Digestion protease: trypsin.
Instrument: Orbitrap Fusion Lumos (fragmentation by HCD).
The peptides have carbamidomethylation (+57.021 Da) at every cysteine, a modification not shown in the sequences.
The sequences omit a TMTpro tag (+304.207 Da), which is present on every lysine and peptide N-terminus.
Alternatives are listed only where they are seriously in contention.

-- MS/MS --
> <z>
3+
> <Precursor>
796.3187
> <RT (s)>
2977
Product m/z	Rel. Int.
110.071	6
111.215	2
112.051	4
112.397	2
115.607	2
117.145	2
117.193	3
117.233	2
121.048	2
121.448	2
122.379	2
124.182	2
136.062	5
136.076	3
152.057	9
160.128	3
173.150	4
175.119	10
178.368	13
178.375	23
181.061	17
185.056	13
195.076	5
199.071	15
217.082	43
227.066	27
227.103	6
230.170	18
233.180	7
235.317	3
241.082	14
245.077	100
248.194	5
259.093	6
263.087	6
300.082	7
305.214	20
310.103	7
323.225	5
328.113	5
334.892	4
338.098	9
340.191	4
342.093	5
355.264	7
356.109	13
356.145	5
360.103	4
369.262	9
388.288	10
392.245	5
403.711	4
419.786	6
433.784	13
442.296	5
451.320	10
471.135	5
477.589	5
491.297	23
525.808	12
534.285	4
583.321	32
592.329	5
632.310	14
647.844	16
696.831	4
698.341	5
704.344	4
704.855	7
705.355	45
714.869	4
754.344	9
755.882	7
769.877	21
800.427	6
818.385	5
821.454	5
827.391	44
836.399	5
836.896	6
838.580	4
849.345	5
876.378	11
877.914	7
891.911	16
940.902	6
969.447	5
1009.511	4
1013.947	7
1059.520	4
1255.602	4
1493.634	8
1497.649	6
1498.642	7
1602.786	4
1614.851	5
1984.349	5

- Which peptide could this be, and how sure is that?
  #1 KEDS(ph)DEDEDEEDED - confident

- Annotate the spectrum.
  EE-H2O internal (241.082); y2-H2O (245.077); EE internal (259.093); y2 (263.087); whole tag (305.214); y3-H2O (360.103); b1 2+ (369.262); b2 2+ (433.784); b3 2+ (491.297); b4-H3PO4 2+ (525.808); b5-H3PO4 2+ (583.321); b5 2+ (632.310); b6-H3PO4 2+ (647.844); b6 2+ (696.831); b7-H3PO4 2+ (705.355); b7 2+ (754.344); b8-H3PO4 2+ (769.877); b9-H3PO4 2+ (827.391); b9 2+ (876.378); b10-H3PO4 2+ (891.911); b10 2+ (940.902); b12-H3PO4 2+ (1013.947)

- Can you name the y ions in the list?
  y2.

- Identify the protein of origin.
  Nucleolin (Ncl, P09405), residues 142 to 155.

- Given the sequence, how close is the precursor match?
  The expected m/z is 796.3191, making the error -0.5 ppm.

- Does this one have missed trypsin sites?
  1 missed: after K1.